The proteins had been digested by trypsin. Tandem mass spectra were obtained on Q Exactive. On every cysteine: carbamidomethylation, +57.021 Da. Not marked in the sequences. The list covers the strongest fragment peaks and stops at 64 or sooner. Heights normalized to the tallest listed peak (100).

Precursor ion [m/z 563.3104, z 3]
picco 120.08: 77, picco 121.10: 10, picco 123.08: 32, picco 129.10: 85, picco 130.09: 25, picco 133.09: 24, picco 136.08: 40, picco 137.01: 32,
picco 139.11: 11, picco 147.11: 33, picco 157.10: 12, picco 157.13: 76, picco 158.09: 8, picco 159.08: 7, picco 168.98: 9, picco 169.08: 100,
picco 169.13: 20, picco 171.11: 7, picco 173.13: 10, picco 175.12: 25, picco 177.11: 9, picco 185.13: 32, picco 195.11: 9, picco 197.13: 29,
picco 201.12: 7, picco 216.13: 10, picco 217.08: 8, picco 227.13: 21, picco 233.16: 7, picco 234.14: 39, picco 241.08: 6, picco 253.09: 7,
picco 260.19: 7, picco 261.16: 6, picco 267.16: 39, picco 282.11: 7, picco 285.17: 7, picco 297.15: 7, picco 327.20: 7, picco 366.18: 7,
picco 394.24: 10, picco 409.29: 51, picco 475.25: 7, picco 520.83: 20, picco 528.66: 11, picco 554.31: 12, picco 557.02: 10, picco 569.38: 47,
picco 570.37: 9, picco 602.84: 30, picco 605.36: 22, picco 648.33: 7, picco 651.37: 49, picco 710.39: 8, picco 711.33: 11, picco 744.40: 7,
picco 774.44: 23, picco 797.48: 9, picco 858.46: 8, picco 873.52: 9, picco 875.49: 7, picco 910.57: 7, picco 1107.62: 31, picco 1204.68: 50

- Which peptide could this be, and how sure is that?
  LADSPPPHVWQLISK
Confidence: 99%
Alternative assignments: none close

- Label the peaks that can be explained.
  y_1-18 = 129.10, y_1-17 = 130.09, y_1 = 147.11, a_2 = 157.13, b_2 = 185.13, y_2-18 = 216.13, y_2 = 234.14, y_9^2 = 554.31, y_10^2 = 602.84, y_11^2 = 651.37, y_6 = 774.44, y_7 = 873.52, y_9 = 1107.62, y_10 = 1204.68

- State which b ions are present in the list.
  b2.

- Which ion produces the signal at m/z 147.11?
  The peak at m/z 147.11 is y_1: the last residue (K), charge 1+.